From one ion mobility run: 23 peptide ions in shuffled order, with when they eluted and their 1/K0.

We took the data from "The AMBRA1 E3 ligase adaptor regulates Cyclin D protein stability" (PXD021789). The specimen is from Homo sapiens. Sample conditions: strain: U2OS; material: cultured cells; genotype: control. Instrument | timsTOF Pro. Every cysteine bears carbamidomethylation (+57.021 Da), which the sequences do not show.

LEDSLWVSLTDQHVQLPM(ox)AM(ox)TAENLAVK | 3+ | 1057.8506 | 30.8 min | 1.115
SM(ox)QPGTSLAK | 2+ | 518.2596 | 4.0 min | 0.870
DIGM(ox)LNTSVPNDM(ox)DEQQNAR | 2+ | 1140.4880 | 15.2 min | 1.217
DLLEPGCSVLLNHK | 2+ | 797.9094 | 21.0 min | 1.088
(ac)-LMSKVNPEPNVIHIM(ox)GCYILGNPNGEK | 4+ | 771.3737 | 26.6 min | 0.989
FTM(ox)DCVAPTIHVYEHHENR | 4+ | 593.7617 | 14.0 min | 0.877
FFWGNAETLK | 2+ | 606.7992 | 22.5 min | 0.934
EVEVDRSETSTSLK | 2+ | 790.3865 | 8.5 min | 1.067
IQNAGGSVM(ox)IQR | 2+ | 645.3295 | 8.7 min | 0.946
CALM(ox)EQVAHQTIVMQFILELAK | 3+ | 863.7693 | 39.7 min | 0.987
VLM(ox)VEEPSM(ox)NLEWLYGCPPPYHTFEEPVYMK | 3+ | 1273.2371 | 31.8 min | 1.170
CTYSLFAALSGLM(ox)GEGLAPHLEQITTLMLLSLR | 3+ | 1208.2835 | 47.0 min | 1.181
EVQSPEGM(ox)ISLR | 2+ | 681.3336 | 14.5 min | 0.967
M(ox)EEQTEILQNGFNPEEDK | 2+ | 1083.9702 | 19.1 min | 1.189
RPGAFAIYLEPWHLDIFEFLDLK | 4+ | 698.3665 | 43.0 min | 0.943
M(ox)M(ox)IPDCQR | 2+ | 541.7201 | 4.9 min | 0.856
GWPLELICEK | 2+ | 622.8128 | 28.1 min | 0.926
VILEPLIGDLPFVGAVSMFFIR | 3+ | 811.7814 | 47.1 min | 1.082
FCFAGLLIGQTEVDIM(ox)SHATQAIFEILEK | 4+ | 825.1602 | 46.3 min | 1.037
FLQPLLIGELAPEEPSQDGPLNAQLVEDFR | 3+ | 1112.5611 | 38.7 min | 1.117
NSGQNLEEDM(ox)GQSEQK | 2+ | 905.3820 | 5.3 min | 1.076
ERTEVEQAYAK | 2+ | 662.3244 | 4.8 min | 0.954
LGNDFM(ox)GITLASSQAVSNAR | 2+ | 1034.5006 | 22.4 min | 1.197